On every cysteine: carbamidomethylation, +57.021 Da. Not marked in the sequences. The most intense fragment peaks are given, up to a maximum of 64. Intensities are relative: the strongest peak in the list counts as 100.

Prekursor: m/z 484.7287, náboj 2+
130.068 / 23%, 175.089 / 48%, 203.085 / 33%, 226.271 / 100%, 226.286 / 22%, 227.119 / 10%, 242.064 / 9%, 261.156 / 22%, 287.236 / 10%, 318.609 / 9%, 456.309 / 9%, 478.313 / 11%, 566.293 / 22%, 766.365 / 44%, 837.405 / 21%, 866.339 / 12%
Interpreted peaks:
261.16,y2 +NK
566.29,y5 +SFA
766.37,y7 +AE
837.41,y8 +A
203.09,b2 +MA
175.09,a2
Peptide matches:
1. MAAESFANK | 99%
Mods: none
Formula: C41H65N11O14S
Calculated monoisotopic mass: 967.4433 Da
Backbone bonds with an ion: 4 of 8
Organism: Chlamydomonas reinhardtii
Neutral mass: 967.443 Da
Residues the ladder does not order: A3-E4, S5-A7, N8-K9

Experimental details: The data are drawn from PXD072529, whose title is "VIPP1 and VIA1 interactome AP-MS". Species in the dataset: Synechocystis sp. PCC 6803 and Chlamydomonas reinhardtii. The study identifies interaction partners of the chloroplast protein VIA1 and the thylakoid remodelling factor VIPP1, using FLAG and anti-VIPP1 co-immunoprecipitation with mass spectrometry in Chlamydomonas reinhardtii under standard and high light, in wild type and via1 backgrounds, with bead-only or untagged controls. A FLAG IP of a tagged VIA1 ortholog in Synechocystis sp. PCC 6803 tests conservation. Sample details: extract: co-immunoprecipitation eluate, in-gel trypsin digest. The proteins underwent trypsin digestion. Fragmented by HCD.